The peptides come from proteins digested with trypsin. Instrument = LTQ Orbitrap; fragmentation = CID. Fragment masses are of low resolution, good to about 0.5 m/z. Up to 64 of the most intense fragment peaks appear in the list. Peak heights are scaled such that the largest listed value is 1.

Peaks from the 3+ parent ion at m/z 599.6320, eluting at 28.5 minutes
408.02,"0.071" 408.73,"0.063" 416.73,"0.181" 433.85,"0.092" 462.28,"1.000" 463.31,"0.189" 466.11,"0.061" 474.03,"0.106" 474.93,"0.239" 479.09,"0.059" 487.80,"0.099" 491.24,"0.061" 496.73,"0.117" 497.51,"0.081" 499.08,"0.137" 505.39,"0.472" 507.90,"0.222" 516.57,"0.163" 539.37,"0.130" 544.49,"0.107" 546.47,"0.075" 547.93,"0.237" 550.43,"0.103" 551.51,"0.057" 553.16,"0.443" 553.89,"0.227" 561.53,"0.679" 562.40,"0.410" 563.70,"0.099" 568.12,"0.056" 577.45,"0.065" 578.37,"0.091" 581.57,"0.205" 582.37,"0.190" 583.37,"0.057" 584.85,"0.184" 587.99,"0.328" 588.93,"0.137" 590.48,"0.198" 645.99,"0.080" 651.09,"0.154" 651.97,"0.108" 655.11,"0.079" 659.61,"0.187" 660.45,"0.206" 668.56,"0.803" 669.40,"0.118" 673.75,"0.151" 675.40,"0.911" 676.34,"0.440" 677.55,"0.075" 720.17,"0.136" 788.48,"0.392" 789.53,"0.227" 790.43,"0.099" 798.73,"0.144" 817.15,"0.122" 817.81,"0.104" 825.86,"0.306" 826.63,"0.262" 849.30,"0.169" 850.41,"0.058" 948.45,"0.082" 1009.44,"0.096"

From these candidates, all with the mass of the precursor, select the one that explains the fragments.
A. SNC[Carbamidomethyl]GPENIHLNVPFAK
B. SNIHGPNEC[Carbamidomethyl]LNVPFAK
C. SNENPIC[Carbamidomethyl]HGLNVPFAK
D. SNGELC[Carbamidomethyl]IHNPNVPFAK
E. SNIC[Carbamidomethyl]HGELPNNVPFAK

SNIHGPNEC[Carbamidomethyl]LNVPFAK, labeled B.

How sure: firm
Fragment assignments: 462.28 [y4+]; 463.31 [y4+ M+1]; 474.93 [y8++]; 491.24 [b5-H2O+]; 505.39 [b9++]; 539.37 [y9++]; 561.53 [y5+]; 668.56 [b12++]; 675.40 [y6+]; 676.34 [y6+ M+1]; 720.17 [b7+]; 788.48 [y7+]; 789.53 [y7+ M+1]; 798.73 [y14++]; 825.86 [b15++]; 849.30 [b8+]; 850.41 [b8+ M+1]; 948.45 [y8+]; 1009.44 [b9+]